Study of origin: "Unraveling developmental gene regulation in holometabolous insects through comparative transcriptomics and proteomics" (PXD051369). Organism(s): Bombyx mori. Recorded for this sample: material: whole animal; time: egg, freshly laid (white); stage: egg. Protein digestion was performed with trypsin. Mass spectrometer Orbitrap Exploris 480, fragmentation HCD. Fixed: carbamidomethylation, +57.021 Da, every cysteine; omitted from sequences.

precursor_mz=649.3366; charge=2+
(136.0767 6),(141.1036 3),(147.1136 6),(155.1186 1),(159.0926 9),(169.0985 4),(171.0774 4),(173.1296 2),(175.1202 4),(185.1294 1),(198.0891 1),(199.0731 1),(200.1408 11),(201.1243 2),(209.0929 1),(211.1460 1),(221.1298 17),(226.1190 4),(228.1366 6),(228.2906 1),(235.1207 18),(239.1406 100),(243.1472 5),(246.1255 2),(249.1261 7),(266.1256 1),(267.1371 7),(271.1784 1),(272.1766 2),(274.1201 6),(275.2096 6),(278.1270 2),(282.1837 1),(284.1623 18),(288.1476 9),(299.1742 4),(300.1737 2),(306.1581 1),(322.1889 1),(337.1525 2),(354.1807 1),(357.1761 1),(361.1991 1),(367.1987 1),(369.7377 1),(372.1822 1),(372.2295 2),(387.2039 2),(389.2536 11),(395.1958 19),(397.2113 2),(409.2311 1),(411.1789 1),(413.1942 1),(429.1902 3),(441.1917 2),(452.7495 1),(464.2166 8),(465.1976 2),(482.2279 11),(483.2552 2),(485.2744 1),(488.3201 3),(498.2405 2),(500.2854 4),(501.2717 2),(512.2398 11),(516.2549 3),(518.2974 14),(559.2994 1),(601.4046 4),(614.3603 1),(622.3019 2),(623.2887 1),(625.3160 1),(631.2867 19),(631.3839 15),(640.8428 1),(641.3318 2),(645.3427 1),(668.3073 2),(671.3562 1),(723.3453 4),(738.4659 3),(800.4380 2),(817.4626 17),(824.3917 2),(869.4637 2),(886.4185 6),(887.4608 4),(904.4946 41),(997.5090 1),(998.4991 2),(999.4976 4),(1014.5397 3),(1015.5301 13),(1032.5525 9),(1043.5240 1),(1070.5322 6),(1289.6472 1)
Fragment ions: 200.1408 a2, 1070.5322 y9, 228.1366 b2, 886.4185 y7, 136.0767 imm(Y), 723.3453 y6, 299.1742 b3, 175.1202 y1, 999.4976 y8, 322.1889 y2, 271.1784 a3
Candidates:
- NIALYGTNEFR	good
Modifications: none; Chemical formula: C58H88N16O18; Calculated mass: 1296.6463 Da; Precursor error: +9.5 ppm; Bond coverage: 6 of 10; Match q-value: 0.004; Source protein: Apolipoprotein of lipid transfer particle-III (101743813, S0BC33); Position in protein: 85-95; Species: Bombyx mori; Observed mass: 1296.659 Da